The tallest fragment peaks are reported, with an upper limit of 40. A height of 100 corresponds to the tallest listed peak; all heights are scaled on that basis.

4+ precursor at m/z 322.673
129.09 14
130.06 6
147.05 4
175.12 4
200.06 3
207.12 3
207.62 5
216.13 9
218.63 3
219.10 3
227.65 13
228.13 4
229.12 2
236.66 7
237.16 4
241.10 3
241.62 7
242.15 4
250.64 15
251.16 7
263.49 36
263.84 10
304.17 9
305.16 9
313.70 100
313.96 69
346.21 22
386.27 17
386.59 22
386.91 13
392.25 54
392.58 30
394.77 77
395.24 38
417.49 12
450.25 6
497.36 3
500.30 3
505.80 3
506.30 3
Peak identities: 147.05 (y1); 216.13 (y3^2+); 346.21 (y5^2+); 394.77 (y6^2+); 263.49 (y6^3+); 392.25 (y9^3+); 242.15 (b2); 500.30 (b4); 250.64 (b4^2+); 129.09 (y1-H2O)
Call: LKEEPMEQRK
Estimated confidence: almost certain, 99%
Runners-up: -
Modifications: none; Formula: C54H94N16O18S; Calculated mass: 1286.6653 Da; Share of listed intensity explained: 36%; Cleavages seen: 6 of 9; Protein's organism: Acidithiobacillus caldus; Neutral mass: 1286.663 Da; Residues whose order the peaks leave open: M6-E7, Q8-R9

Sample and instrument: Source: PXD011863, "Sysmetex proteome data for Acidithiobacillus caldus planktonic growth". The biological material was derived from Acidithiobacillus caldus. Part of a biomining project studying planktonic and mineral-attached (biofilm) cells of acidophilic bacteria during chalcopyrite bioleaching, alone or in combinations and inoculation orders. This dataset holds proteomes of planktonic Acidithiobacillus caldus cells. The protein sample was treated with trypsin for digestion. Run on LTQ Orbitrap Elite. Fragments were measured at unit resolution, so match them within 0.5 m/z.